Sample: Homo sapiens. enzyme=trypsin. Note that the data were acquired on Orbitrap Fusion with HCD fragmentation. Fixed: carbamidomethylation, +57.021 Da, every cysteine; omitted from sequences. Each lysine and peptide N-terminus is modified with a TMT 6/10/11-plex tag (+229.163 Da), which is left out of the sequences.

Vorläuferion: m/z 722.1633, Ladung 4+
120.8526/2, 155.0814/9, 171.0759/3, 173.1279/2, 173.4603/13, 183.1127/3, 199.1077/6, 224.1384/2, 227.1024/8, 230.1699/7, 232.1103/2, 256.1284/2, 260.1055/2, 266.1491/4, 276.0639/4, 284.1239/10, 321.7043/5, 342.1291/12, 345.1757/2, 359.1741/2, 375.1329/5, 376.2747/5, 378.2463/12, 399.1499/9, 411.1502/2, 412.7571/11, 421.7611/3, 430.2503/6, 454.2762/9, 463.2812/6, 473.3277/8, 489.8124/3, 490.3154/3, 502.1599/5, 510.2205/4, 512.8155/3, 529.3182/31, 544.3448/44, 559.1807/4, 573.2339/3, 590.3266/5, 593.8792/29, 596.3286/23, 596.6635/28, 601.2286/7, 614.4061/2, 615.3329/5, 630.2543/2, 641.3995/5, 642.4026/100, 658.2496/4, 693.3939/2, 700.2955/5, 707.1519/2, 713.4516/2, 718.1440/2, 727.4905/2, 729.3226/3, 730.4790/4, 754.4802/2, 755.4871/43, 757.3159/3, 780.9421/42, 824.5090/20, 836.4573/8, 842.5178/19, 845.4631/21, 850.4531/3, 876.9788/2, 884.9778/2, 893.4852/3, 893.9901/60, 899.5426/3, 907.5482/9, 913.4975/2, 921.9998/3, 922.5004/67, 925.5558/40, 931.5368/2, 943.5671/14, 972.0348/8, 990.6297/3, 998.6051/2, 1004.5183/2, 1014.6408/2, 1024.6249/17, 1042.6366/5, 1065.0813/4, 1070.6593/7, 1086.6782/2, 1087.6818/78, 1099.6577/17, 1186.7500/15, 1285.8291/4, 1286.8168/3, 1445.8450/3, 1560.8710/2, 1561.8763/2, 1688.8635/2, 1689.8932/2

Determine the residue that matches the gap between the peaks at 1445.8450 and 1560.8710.
For a gap of 115.0260, the match is aspartate (D), with residue mass 115.0269.

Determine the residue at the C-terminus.
The residue is lysine (K).

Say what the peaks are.
- 155.0814: GP internal
- 199.1077: PE-CO internal
- 227.1024: PE internal
- 230.1699: intact tag
- 232.1103: CV-CO internal
- 260.1055: CV internal
- 276.0639: DC internal
- 284.1239: GPE internal
- 342.1291: PED internal
- 345.1757: STVG internal
- 359.1741: CVV internal
- 375.1329: DCV internal
- 376.2747: y_1
- 399.1499: GPED internal
- 430.2503: b_2
- 473.3277: y_2
- 502.1599: PEDC internal
- 529.3182: b_3
- 544.3448: y_7++
- 593.8792: y_8++
- 596.3286: y_13+++
- 596.6635: y_13+++ 13C
- 601.2286: PEDCV internal
- 614.4061: a_4
- 615.3329: y_14+++
- 642.4026: b_4
- 700.2955: PEDCVV internal
- 713.4516: y_4-NH3
- 727.4905: a_5
- 730.4790: y_4
- 755.4871: b_5
- 780.9421: y_11++
- 824.5090: b_6-H2O
- 836.4573: y_12-H2O++
- 842.5178: b_6
- 845.4631: y_12++
- 884.9778: y_13-H2O++
- 893.9901: y_13++
- 913.4975: y_14-H2O++
- 922.5004: y_14++
- 925.5558: b_7-H2O
- 943.5671: b_7
- 972.0348: y_15++
- 990.6297: y_6
- 1014.6408: a_8
- 1024.6249: b_8-H2O
- 1042.6366: b_8
- 1070.6593: y_7-NH3
- 1087.6818: y_7
- 1099.6577: b_9
- 1186.7500: y_8
- 1285.8291: y_9
- 1445.8450: y_10
- 1560.8710: y_11
- 1561.8763: y_11 13C

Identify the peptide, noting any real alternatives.
AEVLISTVGPEDCVVPFLTRPK (secure, 99%)